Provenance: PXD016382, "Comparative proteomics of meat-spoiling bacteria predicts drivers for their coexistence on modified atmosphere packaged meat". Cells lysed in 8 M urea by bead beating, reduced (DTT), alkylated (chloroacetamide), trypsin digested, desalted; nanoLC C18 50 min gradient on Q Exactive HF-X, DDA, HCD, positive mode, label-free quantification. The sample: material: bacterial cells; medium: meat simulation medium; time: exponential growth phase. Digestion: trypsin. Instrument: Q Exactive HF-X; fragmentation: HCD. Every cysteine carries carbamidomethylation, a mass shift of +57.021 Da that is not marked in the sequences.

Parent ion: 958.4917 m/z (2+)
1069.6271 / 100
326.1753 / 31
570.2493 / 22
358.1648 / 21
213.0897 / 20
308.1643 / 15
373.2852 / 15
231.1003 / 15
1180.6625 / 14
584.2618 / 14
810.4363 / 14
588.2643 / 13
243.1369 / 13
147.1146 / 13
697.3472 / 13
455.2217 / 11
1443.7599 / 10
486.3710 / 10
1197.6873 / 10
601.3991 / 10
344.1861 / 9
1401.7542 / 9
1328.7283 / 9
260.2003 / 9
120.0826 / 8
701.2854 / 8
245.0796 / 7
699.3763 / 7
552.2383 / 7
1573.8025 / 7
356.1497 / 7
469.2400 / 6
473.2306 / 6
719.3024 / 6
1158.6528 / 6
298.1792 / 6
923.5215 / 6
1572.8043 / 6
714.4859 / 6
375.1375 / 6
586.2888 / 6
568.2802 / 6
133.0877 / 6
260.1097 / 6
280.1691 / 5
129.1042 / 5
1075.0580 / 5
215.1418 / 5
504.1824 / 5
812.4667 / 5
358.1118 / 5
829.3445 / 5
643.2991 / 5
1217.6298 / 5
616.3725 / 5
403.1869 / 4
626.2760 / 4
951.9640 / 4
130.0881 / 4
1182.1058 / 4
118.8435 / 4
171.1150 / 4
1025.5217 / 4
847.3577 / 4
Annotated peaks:
y1-H2O 129.1042
y1-NH3 130.0881
y1 147.1146
b2-H2O 213.0897
internal TI 215.1418
b2 231.1003
internal IE 243.1369
internal ED 245.0796
internal MQ 260.1097
y2 260.2003
b3-H2O 326.1753
b3 344.1861
internal PEE 356.1497
internal IED 358.1648
y3 373.2852
internal DMQ 375.1375
b4-H2O 455.2217
b4 473.2306
y4 486.3710
internal EDMQ 504.1824
b5-H2O 570.2493
internal PEEID 584.2618
b5 588.2643
y5 601.3991
internal PEEIDI 697.3472
b6-H2O 701.2854
y6 714.4859
b6 719.3024
b7-H2O 829.3445
b7 847.3577
y9 1069.6271
y10-NH3 1180.6625
y10 1197.6873
y11 1328.7283
y12 1443.7599
y13 1572.8043
y13 M+1 1573.8025
First choice: ETIEDMQPEEIDILIK
Estimated confidence: 99%
Close rivals: -
PTMs: none
Formula: C83H138N18O31S
Monoisotopic mass: 1914.9496 Da
Bonds covered: 12 of 15
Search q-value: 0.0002
Protein match: MarR family transcriptional regulator (RAK27_06155, A0AAW9JNN8)
Protein positions: 118-133
Precursor neutral mass: 1914.969 Da
Probable second peptide in the scan: VSSEIGWENVTVLNELK, charge 2, m/z 959.01; its peaks: b4 403.1869, y5 616.3725, y10 1158.6528, y12 1401.7542